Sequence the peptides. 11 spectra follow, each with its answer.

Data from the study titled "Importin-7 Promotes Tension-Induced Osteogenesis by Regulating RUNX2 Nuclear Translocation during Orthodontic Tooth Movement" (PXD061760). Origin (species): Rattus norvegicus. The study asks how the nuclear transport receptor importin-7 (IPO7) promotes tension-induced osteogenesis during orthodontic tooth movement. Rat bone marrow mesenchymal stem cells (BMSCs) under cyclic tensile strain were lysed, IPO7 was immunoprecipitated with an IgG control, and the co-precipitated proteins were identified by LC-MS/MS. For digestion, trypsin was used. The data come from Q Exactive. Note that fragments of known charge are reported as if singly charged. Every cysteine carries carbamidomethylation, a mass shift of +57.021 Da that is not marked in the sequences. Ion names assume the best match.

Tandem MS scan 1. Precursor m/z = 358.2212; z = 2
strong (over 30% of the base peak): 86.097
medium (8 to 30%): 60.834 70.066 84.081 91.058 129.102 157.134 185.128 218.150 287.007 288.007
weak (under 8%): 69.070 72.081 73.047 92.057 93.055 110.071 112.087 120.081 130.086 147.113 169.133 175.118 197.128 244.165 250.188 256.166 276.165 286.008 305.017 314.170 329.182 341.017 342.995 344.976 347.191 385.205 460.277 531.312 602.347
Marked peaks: y(1) +K 147.113; y(2) +A 218.150; y(3) +E 347.191; y(4) +L 460.277; y(5) +A 531.312; y(6) +A 602.347; b(2) +IA 185.128; b(3) +A 256.166; y(1)-H2O 129.102; y(1)-NH3 130.086; y(3)-H2O 329.182; a(2) 157.134; internal ALE 314.170; internal AALE 385.205; K-NH3 immonium 84.081; L/I immonium 86.097
Peptide matches: {"IAALEAK": "98%"}
Share of listed intensity explained: 58%

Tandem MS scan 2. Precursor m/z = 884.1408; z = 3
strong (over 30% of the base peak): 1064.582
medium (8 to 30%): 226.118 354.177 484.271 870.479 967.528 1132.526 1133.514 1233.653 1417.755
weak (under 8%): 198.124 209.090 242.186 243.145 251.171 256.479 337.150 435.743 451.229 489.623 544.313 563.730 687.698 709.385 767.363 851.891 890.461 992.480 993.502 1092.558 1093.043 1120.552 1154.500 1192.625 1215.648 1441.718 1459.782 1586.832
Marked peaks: y(5) 544.313; y(8) +PTQ 870.479; y(8)^2 435.743; y(9) +P 967.528; y(9)^2 484.271; y(10) +P 1064.582; y(11) +Q 1192.625; y(13) +PQ 1417.755; y(13)^2 709.385; y(20)^2 1092.558; b(2) +LK 242.186; b(11) 1233.653; b(14) +PQQ 1586.832; b(11)-H2O 1215.648; b(13)-NH3 1441.718; internal PQ-CO 198.124; internal PQ 226.118; internal PQQ 354.177; internal QPPQ 451.229
Peptide matches: {"LKPQPPQQTSQPQQPPPTQQAVAR": "90%"}
Share of listed intensity explained: 72%

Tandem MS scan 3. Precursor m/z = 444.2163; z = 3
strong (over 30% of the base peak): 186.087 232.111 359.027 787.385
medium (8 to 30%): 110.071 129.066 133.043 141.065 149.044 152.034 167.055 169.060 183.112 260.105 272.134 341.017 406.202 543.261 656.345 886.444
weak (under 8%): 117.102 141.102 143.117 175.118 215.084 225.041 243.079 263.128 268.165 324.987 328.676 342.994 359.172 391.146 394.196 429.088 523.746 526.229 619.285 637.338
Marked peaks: y(1) +R 175.118; y(4) +SGS 406.202; y(5) +H 543.261; y(5)^2 272.134; y(6) +I 656.345; y(6)^2 328.676; y(7) +M 787.385; y(7)^2 394.196; y(9)^2 +CV 523.746; b(2) +GQ 186.087; y(5)-NH3 526.229; y(5)-H2O^2 263.128; b(2)-NH3 169.060; internal VC-CO 232.111; internal VC 260.105; internal VCV 359.172; internal CVM 391.146; H immonium 110.071; C(cam) immonium 133.043
Peptide matches: {"GQVCVMIHSGSR": "99%"}
Share of listed intensity explained: 54% | Protein: RNA-splicing ligase RtcB homolog (Rtcb, Q6AYT3)

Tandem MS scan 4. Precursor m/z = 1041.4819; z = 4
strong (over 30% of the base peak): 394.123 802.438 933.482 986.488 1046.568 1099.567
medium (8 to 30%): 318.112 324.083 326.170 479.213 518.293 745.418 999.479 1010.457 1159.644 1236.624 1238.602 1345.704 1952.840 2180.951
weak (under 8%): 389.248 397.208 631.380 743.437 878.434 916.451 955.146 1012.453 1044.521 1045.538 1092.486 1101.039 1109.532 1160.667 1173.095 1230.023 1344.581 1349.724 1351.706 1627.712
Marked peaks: y(3) +LTR 389.248; y(4) +E 518.293; y(5) +I 631.380; y(6) +N 745.418; y(7) +G 802.438; y(8) +M 933.482; y(9) +I 1046.568; y(10) +I 1159.644; y(12) +GE 1345.704; b(3) +YDD 394.123; b(22)^2 1230.023; y(8)-NH3 916.451; internal EMG 318.112; internal DIP 326.170; internal PVEA 397.208
Peptide matches: {"YDDIPVEATGNNCPPHIESFSDVEMGEIIMGNIELTR": "90%"}
Share of listed intensity explained: 54%

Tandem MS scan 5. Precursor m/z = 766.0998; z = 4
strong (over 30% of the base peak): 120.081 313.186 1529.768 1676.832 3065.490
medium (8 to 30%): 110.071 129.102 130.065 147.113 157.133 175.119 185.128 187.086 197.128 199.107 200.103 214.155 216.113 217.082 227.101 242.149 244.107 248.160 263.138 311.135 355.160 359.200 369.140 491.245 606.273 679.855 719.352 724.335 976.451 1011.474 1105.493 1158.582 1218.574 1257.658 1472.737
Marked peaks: y(1) +R 175.119; y(3) +PS 359.200; y(10) 1158.582; y(11) +V 1257.658; y(12)^2 +T 679.855; y(14) +GG 1472.737; y(15) +G 1529.768; y(16) +F 1676.832; y(19)^2 +SEE 1011.474; b(2) +GW 244.107; a(2) 216.113; internal EP-CO 199.107; internal SE 217.082; internal EP 227.101; internal PEQ 355.160; F immonium 120.081
Peptide matches: {"GWSEPEPEQSEEFGGGTVTQTESPRPSR": "90%"}
Share of listed intensity explained: 50% | Protein: LIM domain and actin-binding protein 1 (Lima1, F1LR10)

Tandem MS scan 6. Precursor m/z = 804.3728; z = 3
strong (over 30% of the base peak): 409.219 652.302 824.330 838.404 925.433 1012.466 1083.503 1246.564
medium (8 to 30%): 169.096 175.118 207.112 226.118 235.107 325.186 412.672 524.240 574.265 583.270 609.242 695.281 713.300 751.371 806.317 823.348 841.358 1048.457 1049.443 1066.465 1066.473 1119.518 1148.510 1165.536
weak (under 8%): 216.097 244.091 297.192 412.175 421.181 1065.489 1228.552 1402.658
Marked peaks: y(1) +R 175.118; y(3) +FS 409.219; y(4) +D 524.240; y(5) +Q 652.302; y(6) +V 751.371; y(7) +S 838.404; y(8) +S 925.433; y(9) +S 1012.466; y(10) +A 1083.503; y(11) +Y 1246.564; y(13) +GV 1402.658; b(2) +QS 216.097; b(6) 713.300; b(7) +Q 841.358; b(7)^2 421.181; b(10) +PAG 1066.473; b(11) +V 1165.536; b(11)^2 583.270; y(10)-H2O 1065.489; y(11)-H2O 1228.552; b(5)-NH3 609.242; b(6)-H2O 695.281; b(7)-H2O 823.348; b(7)-NH3 824.330; b(7)-H2O^2 412.175; b(7)-NH3^2 412.672; b(10)-H2O 1048.457; b(10)-NH3 1049.443; b(11)-NH3 1148.510; b(11)-H2O^2 574.265; internal PA 169.096; internal YA-CO 207.112; internal QP 226.118; internal YA 235.107; internal QD 244.091; internal PAGV 325.186
Peptide matches: {"QSSWHSQPAGVYASSSVQDFSR": "99%"}
Share of listed intensity explained: 94%

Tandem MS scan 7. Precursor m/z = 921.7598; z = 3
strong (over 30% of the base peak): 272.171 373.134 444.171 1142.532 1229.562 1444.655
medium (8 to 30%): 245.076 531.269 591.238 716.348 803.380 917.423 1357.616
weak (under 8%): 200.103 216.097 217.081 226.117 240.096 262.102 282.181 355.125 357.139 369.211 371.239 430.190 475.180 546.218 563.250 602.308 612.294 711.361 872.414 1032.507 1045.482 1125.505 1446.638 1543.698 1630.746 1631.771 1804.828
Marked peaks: y(2) +PR 272.171; y(3) +V 371.239; y(4) +C 531.269; y(5) +A 602.308; y(6) +N 716.348; y(7) +S 803.380; y(8) +N 917.423; y(9) +Q 1045.482; y(10) +P 1142.532; y(11) +S 1229.562; y(12) +Q 1357.616; y(13) +S 1444.655; y(15) +SV 1630.746; y(17) +SS 1804.828; b(2) +DE 245.076; b(3) +Q 373.134; b(4) +A 444.171; b(5) +F 591.238; b(8) +PAL 872.414; y(10)-NH3 1125.505; b(3)-H2O 355.125; a(2) 217.081; internal QA 200.103; internal SQ 216.097; internal PQ 226.117; internal SSS 262.102; internal PAL 282.181; internal PALS 369.211
Peptide matches: {"DEQAFPALSSSSVSQSPQNSNACVPR": "99%"}
Share of listed intensity explained: 88%

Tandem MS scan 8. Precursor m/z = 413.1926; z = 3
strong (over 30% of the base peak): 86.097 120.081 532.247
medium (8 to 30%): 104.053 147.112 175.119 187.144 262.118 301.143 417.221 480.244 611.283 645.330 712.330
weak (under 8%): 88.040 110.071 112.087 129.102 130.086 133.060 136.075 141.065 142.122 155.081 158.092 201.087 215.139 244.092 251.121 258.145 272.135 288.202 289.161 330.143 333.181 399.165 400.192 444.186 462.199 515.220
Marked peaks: y(1) +R 175.119; y(2) +N 289.161; y(3) +Q 417.221; y(4) +D 532.247; y(5) +I 645.330; b(2) +EA 201.087; b(4) +FN 462.199; y(1)-NH3 158.092; y(2)-NH3 272.135; y(3)-NH3 400.192; y(4)-NH3 515.220; b(3)-H2O 330.143; b(4)-H2O 444.186; internal DQ 244.092; internal FN 262.118; L/I immonium 86.097; D immonium 88.040; M immonium 104.053; R-NH3 immonium 112.087; F immonium 120.081
Peptide matches: {"EAFNMIDQNR": "99%"}
Share of listed intensity explained: 71%

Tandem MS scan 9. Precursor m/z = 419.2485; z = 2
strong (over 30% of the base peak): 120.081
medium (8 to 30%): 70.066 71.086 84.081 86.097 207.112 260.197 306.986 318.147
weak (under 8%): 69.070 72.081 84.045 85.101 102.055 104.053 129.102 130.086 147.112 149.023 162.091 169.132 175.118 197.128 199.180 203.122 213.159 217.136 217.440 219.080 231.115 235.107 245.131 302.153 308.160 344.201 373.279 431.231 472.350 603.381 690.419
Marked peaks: y(1) +K 147.112; y(2) +L 260.197; y(3) +L 373.279; y(4) +V 472.350; y(5) +M 603.381; y(6) +S 690.419; b(2) +FS 235.107; y(1)-H2O 129.102; y(1)-NH3 130.086; a(2) 207.112; internal MV-CO 203.122; internal VL 213.159; internal SM 219.080; internal MV 231.115; internal SMV 318.147; internal MVL 344.201; internal SMVL 431.231; V immonium 72.081; K-NH3 immonium 84.081; L/I immonium 86.097; M immonium 104.053; F immonium 120.081
Peptide matches: {"FSMVLLK": "98%"}
Share of listed intensity explained: 72%

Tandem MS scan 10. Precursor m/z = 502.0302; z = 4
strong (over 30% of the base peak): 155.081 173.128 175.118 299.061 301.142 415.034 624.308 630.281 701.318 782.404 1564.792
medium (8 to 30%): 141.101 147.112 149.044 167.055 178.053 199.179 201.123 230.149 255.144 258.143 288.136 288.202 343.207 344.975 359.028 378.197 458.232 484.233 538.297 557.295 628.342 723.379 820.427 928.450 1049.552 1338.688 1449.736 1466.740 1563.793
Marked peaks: y(1) +K 147.112; y(4) +SGS 378.197; y(12) 1338.688; y(13) +Q 1466.740; y(14) +P 1563.793; y(14)^2 782.404; b(2) +SI 201.123; a(2) 173.128
Peptide matches: {"SILKPQAWRPLAEHSGSK": "90%"}
Share of listed intensity explained: 24%

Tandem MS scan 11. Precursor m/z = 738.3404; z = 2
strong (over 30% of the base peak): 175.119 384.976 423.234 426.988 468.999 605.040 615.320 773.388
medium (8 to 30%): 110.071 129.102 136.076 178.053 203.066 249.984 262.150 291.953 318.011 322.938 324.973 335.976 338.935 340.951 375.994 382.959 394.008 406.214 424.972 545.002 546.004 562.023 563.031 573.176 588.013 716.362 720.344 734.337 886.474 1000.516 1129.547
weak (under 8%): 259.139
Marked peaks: y(1) +R 175.119; y(2) +S 262.150; y(5) +PQQ 615.320; y(6) +T 716.362; y(7) +G 773.388; y(8) +L 886.474; y(9) +N 1000.516; b(2) +SD 203.066; b(6)-NH3 573.176
Peptide matches: {"SDGSENLGTPQQSR": "99%"}
Share of listed intensity explained: 32% | Protein: Pericentriolar material 1 (Pcm1, A0A8I5ZUW5)